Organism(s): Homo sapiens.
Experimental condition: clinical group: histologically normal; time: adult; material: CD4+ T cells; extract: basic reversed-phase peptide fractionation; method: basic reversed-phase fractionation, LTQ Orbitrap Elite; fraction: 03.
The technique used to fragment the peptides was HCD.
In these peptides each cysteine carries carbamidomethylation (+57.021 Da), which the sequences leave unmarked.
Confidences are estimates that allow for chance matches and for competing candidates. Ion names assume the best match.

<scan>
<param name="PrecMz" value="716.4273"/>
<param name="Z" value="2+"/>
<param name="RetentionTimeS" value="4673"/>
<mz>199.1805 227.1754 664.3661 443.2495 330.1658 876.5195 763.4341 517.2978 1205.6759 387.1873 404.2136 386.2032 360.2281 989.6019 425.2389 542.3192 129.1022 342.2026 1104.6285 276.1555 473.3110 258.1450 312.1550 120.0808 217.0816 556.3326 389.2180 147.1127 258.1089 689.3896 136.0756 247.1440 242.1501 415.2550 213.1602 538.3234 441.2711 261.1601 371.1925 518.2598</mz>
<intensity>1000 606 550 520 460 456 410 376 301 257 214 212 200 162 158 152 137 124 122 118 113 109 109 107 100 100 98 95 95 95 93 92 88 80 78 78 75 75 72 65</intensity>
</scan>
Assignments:
mz,ion
120.0808,Imm-F
129.1022,y1-H2O+
147.1127,y1+
199.1805,a2+
213.1602,internal LV
217.0816,internal TD
227.1754,b2+
242.1501,internal LQ
247.1440,internal VF
258.1089,internal QE
258.1450,y2-H2O+
261.1601,internal FL
276.1555,y2+
312.1550,internal LTD-H2O
330.1658,internal LTD
342.2026,internal DIL
360.2281,internal LVF
371.1925,internal LQE
386.2032,y3-H2O+
387.1873,y3-NH3+
389.2180,internal FLQ
404.2136,y3+
415.2550,a4+
425.2389,b4-H2O+
441.2711,internal DILV
443.2495,b4+
473.3110,internal ILVF
517.2978,y4+
518.2598,internal FLQE
538.3234,b5-H2O+
556.3326,b5+
664.3661,y5+
763.4341,y6+
876.5195,y7+
989.6019,y8+
1104.6285,y9+
1205.6759,y10+
Candidate: LLTDILVFLQEK
Assignment confidence: high, 99%
PTMs: none; Monoisotopic mass: 1430.8385 Da; Error: +1.1 ppm; Cleavages seen: 10 of 11; From protein: A-kinase anchor protein 13 (AKAP13, Q12802); Protein positions: 2254-2265; Measured neutral mass: 1430.840 Da